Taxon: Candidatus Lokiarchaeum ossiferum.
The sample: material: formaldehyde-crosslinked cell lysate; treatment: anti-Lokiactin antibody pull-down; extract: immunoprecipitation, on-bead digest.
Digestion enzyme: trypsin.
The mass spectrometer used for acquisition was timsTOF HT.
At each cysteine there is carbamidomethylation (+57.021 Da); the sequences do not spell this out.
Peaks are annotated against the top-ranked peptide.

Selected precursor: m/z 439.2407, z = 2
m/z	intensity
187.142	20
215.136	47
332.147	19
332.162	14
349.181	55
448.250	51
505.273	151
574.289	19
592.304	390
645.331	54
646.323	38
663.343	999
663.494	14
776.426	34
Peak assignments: y3 = 349.181; y4 = 448.250; y5 = 505.273; y6 = 592.304; y7 = 663.343; y8 = 776.426; b2 = 215.136; y3-NH3 = 332.162; y6-H2O = 574.289; y7-H2O = 645.331; y7-NH3 = 646.323; a2 = 187.142
Shortlist: {"TLASGVSSR": "99%"}
Calculated mass: 876.4665 Da; Mass error: +0.4 ppm; Share of listed intensity explained: 98%; Bond coverage: 6 of 8; Neutral mass: 876.467 Da; Specificity: one end was not made by the enzyme